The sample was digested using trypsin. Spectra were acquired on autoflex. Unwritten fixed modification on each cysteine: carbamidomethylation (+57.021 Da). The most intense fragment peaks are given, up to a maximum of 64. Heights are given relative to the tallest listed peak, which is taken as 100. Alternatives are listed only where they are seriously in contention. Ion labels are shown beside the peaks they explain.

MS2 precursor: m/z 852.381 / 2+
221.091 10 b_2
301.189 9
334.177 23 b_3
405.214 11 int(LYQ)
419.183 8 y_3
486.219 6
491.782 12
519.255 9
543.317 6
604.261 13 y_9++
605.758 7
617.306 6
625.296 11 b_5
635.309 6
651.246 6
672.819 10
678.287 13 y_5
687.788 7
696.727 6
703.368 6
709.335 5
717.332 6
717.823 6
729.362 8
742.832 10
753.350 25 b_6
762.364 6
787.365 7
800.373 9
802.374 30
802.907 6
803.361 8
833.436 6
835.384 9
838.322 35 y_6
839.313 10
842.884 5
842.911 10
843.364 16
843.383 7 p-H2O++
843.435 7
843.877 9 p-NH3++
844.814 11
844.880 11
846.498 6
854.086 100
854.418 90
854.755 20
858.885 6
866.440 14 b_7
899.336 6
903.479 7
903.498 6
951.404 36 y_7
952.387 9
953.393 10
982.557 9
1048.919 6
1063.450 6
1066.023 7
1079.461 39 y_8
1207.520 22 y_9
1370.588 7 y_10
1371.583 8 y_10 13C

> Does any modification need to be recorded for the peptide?
The answer is no.

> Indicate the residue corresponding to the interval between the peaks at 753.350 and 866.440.
They sit 113.090 apart, and that matches leucine or isoleucine (L/I) (residue mass 113.084).

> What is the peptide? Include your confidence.
GYLYQQLCCVDER (confidence 0.99)

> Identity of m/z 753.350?
Ion: b_6. m/z: 753.350. Corresponds to the first 6 residues (GYLYQQ), charge 1+.

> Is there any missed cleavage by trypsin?
None were missed.

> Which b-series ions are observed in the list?
b2, b3, b5, b6 and b7.